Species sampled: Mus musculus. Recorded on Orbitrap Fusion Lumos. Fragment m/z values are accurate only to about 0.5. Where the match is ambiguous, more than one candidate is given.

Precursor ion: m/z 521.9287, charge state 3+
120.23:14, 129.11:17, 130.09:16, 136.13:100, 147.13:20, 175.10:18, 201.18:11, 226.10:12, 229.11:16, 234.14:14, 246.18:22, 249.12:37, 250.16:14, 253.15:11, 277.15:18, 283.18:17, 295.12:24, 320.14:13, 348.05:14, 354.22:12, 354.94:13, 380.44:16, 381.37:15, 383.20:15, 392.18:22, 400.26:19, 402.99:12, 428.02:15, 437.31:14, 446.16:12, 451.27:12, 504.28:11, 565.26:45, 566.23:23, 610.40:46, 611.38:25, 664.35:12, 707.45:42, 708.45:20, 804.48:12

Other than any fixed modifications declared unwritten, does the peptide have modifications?
Affirmative: phosphorylation on S1.

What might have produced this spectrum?
1. S[+79.9663]PQAAQPPPPLPGAR (prob. 0.99)

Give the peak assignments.
y6	610.40
b6-H3PO4	565.26
y7	707.45
b3-H3PO4	295.12
y2	246.18
y7 13C	708.45
y4	400.26
y1	175.10
y2-NH3	229.11
y4-NH3	383.20
b5-H3PO4	437.31
y8	804.48
b4-H2O	446.16
y9^2+	451.27
y8^2+	402.99
y7^2+	354.22

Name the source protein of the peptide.
Potassium/sodium hyperpolarization-activated cyclic nucleotide-gated channel 4 (Hcn4, O70507), residues 936 to 950.

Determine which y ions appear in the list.
y1, y2, y4, y6, y7, y8 and y9.

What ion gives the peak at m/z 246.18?
The peak at m/z 246.18 comes from y2, that is, the last 2 residues (AR), charge 1+.